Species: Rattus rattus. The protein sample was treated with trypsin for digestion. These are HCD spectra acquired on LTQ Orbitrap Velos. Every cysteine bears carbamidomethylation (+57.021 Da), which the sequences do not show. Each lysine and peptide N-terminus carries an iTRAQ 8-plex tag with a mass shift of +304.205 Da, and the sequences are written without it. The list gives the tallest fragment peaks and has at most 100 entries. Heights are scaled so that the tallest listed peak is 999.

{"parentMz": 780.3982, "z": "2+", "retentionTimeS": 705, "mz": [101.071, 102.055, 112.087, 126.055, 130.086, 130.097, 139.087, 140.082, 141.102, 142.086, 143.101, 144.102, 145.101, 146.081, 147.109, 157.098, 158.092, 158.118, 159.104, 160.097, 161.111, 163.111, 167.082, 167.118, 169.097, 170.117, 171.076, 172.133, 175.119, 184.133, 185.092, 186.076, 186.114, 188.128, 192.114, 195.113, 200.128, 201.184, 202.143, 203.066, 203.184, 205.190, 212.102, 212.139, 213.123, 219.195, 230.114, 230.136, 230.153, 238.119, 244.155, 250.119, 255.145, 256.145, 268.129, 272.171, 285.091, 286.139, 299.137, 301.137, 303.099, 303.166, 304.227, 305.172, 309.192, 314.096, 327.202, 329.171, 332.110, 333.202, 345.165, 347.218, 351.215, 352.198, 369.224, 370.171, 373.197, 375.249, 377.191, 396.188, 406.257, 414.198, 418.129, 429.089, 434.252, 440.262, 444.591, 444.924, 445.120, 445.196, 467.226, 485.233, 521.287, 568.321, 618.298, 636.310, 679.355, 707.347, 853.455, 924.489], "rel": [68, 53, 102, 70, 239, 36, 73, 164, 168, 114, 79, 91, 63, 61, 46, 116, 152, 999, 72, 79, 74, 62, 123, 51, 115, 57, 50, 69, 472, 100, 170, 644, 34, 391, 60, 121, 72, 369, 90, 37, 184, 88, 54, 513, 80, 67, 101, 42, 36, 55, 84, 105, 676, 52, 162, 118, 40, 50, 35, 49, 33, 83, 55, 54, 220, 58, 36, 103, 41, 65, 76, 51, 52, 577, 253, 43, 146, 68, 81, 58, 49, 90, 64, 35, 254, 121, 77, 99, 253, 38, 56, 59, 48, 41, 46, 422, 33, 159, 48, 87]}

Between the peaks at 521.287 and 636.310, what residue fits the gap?
The distance between the peaks is 115.023, which fits the residue mass of aspartate (D), 115.027.

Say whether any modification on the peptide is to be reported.
No, nothing to report.

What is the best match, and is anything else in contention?
1. ESDAPSTQAPPR [0.99]

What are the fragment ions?
imm Q: 101.07
imm E: 102.06
imm R-NH3: 112.09
y1-NH3: 158.09
y1: 175.12
y2-NH3: 255.15
y2-NH3 isotope: 256.15
PST-H2O internal: 268.13
y2: 272.17
PST internal: 286.14
y3-H2O: 351.22
y3-NH3: 352.20
y3: 369.22
a1: 406.26
PSTQ internal: 414.20
b1: 434.25
y4: 440.26
PSTQA internal: 485.23
b2: 521.29
y5: 568.32
b3-H2O: 618.30
b3: 636.31
a4: 679.36
b4: 707.35
y8: 853.46
y9: 924.49

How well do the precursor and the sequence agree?
The calculated value is m/z 780.4020, and the resulting error is -4.8 ppm.

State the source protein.
Zinc finger protein 516 (Zfp516, A0ABK0LHI7, Rattus norvegicus), residues 456 to 467.

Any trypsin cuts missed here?
No site was missed.

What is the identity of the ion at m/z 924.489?
That peak, m/z 924.489, is y9: the last 9 residues (APSTQAPPR), charge 1+.